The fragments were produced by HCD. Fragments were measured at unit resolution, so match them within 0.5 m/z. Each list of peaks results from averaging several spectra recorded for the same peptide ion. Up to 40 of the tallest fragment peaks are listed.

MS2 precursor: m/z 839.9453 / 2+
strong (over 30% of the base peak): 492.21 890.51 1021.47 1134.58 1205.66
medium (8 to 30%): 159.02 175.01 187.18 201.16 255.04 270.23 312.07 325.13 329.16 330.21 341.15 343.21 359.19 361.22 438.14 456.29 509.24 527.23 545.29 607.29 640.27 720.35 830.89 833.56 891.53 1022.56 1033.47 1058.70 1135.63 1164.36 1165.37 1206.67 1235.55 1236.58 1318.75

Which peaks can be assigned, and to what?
[(159.02, "a2"), (175.01, "y1"), (187.18, "b2"), (312.07, "y3-NH3"), (329.16, "y3"), (343.21, "b4-H2O"), (361.22, "b4"), (456.29, "b5-H2O"), (492.21, "y4"), (527.23, "b6-H2O"), (545.29, "b6"), (607.29, "y5"), (640.27, "b7-H2O"), (720.35, "y6"), (830.89, "parent-H2O 2+"), (833.56, "y7"), (890.51, "y8"), (891.53, "y8 isotope"), (1021.47, "y9"), (1022.56, "y9 isotope"), (1134.58, "y10"), (1135.63, "y10 isotope"), (1205.66, "y11"), (1206.67, "y11 isotope"), (1318.75, "y12")]

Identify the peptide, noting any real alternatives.
SVSSLAIMGLIDYPGR
Confidence: near certain

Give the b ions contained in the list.
b2, b4 and b6.

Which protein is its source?
Dipeptide transport ATP-binding protein DppD (dppD, P0AAG0), residues 47 to 62.

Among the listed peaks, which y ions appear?
y1, y3, y4, y5, y6, y7, y8, y9, y10, y11 and y12.

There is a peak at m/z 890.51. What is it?
That peak, m/z 890.51, is y8: the last 8 residues (GLIDYPGR), charge 1+.